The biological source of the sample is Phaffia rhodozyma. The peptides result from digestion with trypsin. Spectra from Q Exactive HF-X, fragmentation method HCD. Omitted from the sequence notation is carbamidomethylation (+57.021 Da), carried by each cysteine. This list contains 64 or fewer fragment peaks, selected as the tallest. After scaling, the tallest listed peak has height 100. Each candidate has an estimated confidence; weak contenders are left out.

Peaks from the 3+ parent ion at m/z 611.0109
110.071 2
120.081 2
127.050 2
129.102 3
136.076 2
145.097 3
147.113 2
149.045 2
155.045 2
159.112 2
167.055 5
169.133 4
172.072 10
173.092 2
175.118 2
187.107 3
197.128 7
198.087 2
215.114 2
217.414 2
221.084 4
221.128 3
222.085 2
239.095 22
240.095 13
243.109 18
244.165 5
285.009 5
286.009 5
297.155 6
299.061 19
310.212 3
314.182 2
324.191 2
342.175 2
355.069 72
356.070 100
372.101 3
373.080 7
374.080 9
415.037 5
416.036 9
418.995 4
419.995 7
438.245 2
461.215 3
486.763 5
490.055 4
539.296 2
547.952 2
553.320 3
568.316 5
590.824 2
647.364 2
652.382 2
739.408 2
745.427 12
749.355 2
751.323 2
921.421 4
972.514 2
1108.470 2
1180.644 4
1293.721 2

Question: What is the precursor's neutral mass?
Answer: Neutral mass = 3 × (m/z − 1.00728) = 1830.011 Da.

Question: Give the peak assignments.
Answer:
y1 +K 147.113
y2 +P 244.165
y4 +GH 438.245
y5 +T 539.296
y6 +L 652.382
y7 +S 739.408
y10 +AQK(+114.04) 1180.644
y10^2 590.824
y11 +I 1293.721
y11^2 647.364
y13^2 +PV 745.427
b2 +GN 172.072
b3 +A 243.109
b4 +V 342.175
y1-H2O 129.102
b2-NH3 155.045
a3 215.114
a4 314.182
imm(H) 110.071

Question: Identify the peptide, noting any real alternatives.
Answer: GNAVPVIAQK(+114.04)SLTGHPK
Estimated probability: 99%

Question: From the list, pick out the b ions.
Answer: b2, b3 and b4.